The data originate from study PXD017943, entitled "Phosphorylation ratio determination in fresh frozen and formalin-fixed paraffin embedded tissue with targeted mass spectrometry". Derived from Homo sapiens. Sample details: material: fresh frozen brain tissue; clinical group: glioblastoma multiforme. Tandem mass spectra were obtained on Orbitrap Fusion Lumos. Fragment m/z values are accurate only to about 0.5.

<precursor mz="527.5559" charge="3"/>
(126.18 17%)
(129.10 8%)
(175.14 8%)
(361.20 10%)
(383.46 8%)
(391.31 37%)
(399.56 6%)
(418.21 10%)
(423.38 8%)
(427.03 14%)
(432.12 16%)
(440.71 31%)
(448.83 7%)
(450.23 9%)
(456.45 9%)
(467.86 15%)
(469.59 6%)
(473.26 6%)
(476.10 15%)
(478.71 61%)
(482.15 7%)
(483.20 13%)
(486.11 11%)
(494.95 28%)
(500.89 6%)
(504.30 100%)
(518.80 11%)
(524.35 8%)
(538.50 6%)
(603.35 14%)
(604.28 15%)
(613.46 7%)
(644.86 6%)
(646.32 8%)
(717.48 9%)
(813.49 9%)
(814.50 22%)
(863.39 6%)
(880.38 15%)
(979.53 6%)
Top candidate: S(+79.97)THC(+57.02)PSNNVISER, 40% or STHC(+57.02)PS(+79.97)NNVISER, 35% or ST(+79.97)HC(+57.02)PSNNVISER, 20%
These differ only in where the modification sits.
From protein: C3a anaphylatoxin chemotactic receptor (C3AR1, Q16581)
Organism: Homo sapiens
Fragment annotation, taking the likeliest candidate:
(126.18 17%) (none)
(129.10 8%) (none)
(175.14 8%) (y1)
(361.20 10%) (none)
(383.46 8%) (none)
(391.31 37%) (y3)
(399.56 6%) (none)
(418.21 10%) (none)
(423.38 8%) (none)
(427.03 14%) (none)
(432.12 16%) (none)
(440.71 31%) (b8-H3PO4++)
(448.83 7%) (none)
(450.23 9%) (none)
(456.45 9%) (none)
(467.86 15%) (none)
(469.59 6%) (none)
(473.26 6%) (none)
(476.10 15%) (none)
(478.71 61%) (none)
(482.15 7%) (none)
(483.20 13%) (none)
(486.11 11%) (none)
(494.95 28%) (precursor-H3PO4+++)
(500.89 6%) (none)
(504.30 100%) (y4)
(518.80 11%) (none)
(524.35 8%) (none)
(538.50 6%) (none)
(603.35 14%) (y5)
(604.28 15%) (none)
(613.46 7%) (none)
(644.86 6%) (none)
(646.32 8%) (none)
(717.48 9%) (y6)
(813.49 9%) (y7-H2O)
(814.50 22%) (none)
(863.39 6%) (none)
(880.38 15%) (b8-H3PO4)
(979.53 6%) (b9-H3PO4)